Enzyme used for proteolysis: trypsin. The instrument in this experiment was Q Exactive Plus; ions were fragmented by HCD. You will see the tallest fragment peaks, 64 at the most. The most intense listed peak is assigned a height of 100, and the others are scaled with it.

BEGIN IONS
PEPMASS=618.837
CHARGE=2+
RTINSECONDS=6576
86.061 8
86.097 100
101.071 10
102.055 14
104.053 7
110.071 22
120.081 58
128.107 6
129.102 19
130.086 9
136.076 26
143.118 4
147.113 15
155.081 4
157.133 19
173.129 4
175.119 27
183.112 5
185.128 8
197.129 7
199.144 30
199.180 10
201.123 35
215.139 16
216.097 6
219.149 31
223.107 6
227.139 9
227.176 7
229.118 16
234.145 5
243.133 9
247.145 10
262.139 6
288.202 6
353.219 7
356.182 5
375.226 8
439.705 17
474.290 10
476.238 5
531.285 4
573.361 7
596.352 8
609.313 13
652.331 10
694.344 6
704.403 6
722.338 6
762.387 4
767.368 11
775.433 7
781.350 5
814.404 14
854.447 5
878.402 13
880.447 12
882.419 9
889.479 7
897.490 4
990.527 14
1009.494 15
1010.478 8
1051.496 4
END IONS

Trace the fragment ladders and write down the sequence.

Precursor record: m/z 618.837 | charge 2+ | neutral mass 1235.659 Da.

From a start of water plus a proton (19.018), the y ions read from the C-terminal end:
y1 147.113: +128.095 = K
y2 262.139: +115.026 = D
y3 375.226: +113.087 = L/I
y4 474.290: +99.064 = V
y5 573.361: +99.071 = V
y6 704.403: +131.042 = M
y7 775.433: +71.030 = A
y8 889.479: +114.046 = N
y9 990.527: +101.048 = T
What is left from the last y ion to MH+: 246.14 = perhaps F + V (order unknown)

What the steps support is [246.14]TNAMVVLDK; they leave the rest open. L is written for L/I.

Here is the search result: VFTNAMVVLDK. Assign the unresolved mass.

Gap 246.14 -> VF (246.137)
Calculated mass 1235.658 Da; observed 1235.659 Da.

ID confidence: secure
Peak labels:
86.097	imm(L/I)
104.053	imm(M)
120.081	imm(F)
129.102	y1-H2O
130.086	y1-NH3
147.113	y1
219.149	a2
247.145	b2
262.139	y2
375.226	y3
474.290	y4
573.361	y5
704.403	y6
775.433	y7
889.479	y8
990.527	y9